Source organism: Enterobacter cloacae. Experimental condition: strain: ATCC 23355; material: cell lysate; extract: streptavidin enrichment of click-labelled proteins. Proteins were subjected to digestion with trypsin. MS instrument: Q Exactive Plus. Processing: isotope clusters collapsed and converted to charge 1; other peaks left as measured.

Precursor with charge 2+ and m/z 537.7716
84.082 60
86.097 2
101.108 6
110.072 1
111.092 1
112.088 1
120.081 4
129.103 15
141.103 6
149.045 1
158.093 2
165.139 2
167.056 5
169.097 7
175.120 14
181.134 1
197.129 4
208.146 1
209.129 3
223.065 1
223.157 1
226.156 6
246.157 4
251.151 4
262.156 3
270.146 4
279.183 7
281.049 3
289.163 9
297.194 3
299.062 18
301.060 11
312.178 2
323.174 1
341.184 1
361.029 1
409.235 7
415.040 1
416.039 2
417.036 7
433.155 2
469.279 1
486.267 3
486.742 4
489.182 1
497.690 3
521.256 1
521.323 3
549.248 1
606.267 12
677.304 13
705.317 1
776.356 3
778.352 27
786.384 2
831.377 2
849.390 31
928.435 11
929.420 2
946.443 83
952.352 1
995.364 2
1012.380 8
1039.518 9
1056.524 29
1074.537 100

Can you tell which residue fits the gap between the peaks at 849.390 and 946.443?
Gap: 97.053 | Match: proline (P) | Residue mass: 97.053

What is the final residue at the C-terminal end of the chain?
That is arginine (R).

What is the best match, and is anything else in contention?
KPATAGMENR (99%)

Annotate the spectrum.
ion	m/z
immonium K-NH3	84.082
a1	101.108
immonium R-NH3	112.088
y1-NH3	158.093
y1	175.120
b2-H2O	208.146
b2-NH3	209.129
b2	226.156
int. PAT	270.146
b3-H2O	279.183
y2	289.163
b3	297.194
int. PATA	341.184
b5	469.279
y4	549.248
y5	606.267
y6	677.304
y7	778.352
b8	786.384
y8-H2O	831.377
y8	849.390
y9-H2O	928.435
y9-NH3	929.420
y9	946.443
prec	1074.537

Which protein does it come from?
Cytosol non-specific dipeptidase (WP5S18C02_10140, A0A6S5JR56), residues 59 to 68; number of other genes with the same peptide: 8.

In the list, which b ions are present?
b2, b3, b5 and b8.

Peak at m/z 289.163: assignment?
The ion y2 gives the peak at m/z 289.163; it corresponds to the last 2 residues (NR), charge 1+.

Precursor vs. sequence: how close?
theoretical_mz=537.7717; error=-0.1 ppm.